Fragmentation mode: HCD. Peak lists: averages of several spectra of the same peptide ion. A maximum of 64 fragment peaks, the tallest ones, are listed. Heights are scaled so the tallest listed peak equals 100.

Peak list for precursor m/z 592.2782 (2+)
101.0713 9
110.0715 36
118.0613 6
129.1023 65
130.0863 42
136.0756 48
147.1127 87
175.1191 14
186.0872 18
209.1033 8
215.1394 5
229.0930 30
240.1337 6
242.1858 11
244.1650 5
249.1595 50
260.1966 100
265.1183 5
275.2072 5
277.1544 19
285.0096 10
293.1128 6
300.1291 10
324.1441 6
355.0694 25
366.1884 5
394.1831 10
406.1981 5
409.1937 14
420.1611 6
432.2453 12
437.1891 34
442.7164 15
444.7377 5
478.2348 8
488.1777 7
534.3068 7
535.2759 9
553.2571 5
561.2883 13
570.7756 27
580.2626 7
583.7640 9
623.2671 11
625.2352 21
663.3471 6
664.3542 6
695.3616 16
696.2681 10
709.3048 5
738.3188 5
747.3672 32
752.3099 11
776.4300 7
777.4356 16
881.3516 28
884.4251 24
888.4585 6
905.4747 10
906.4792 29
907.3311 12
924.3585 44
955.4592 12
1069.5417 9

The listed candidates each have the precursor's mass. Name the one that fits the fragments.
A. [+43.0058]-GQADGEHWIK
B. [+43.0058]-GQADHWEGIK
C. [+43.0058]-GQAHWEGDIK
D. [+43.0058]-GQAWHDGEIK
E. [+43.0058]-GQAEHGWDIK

C
Per candidate, the matched b and y ions number 9 for A, 10 for B, 15 for C, 12 for D and 11 for E.

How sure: 0.99
Labelled peaks:
| m/z | ion |
|---|---|
| 101.07 | imm Q |
| 110.07 | imm H |
| 129.10 | y1-H2O+ |
| 130.09 | y1-NH3+ |
| 147.11 | y1+ |
| 209.10 | int(AH) |
| 229.09 | b2+ |
| 242.19 | y2-H2O+ |
| 260.20 | y2+ |
| 300.13 | b3+ |
| 324.14 | int(HW) |
| 409.19 | a4+ |
| 420.16 | b4-NH3+ |
| 432.25 | y4+ |
| 437.19 | b4+ |
| 442.72 | y7++ |
| 478.23 | y8++ |
| 488.18 | int(WEGD) |
| 561.29 | y5+ |
| 583.76 | p-NH3++ |
| 623.27 | b5+ |
| 747.37 | y6+ |
| 752.31 | b6+ |
| 884.43 | y7+ |
| 907.33 | b8-NH3+ |
| 924.36 | b8+ |
| 955.46 | y8+ |